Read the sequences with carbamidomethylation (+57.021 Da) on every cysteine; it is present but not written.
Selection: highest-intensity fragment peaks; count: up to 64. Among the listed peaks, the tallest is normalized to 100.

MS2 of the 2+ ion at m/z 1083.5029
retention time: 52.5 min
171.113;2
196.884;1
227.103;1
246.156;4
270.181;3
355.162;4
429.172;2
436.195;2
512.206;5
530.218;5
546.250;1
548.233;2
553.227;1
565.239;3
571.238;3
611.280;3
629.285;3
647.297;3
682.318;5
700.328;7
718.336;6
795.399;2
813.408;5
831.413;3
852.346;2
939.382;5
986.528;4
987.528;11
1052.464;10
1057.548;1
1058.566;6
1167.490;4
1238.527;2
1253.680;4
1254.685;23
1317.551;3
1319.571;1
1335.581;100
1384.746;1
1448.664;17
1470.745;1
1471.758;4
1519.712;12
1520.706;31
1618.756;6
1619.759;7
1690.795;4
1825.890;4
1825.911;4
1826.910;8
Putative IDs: {"TSSGGSAVALPADLSSAEECTR": 0.99}
Formula: C86H144N26O37S
Monoisotopic mass: 2164.9906 Da
Precursor mass error: +0.3 ppm
Bond coverage: 11 of 21
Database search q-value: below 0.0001
Source protein: Ketoreductase domain-containing protein (SMACR_08374, A0A8S8ZRU2)
Protein positions: 96-117
Neutral mass: 2164.991 Da
Stretches of unproven order: T1-A7, S16-E18, C20-R22
Ion assignments: 436.195 [y(3) +CTR] | 565.239 [y(4) +E] | 852.346 [y(7) +SAE] | 939.382 [y(8) +S] | 1052.464 [y(9) +L] | 1167.490 [y(10) +D] | 1238.527 [y(11) +A] | 1335.581 [y(12) +P] | 1448.664 [y(13) +L] | 1519.712 [y(14) +A] | 1618.756 [y(15) +V] | 548.233 [b(7)] | 647.297 [b(8) +V] | 718.336 [b(9) +A] | 831.413 [b(10) +L] | 1317.551 [y(12)-H2O] | 530.218 [b(7)-H2O] | 629.285 [b(8)-H2O] | 700.328 [b(9)-H2O] | 813.408 [b(10)-H2O] | 171.113 [AV internal] | 1619.759 [y(15) iso1]

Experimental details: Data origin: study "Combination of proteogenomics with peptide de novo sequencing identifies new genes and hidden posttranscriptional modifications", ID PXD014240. The sample was prepared from Sordaria macrospora. Conditions of this sample: strain: R19027 (wild type); genotype: wild type; genome: PRJNA391581; material: mycelium; time: 7 days; medium: BMM liquid medium; method: trypsin digestion, pH 8. Proteolysis was carried out with trypsin.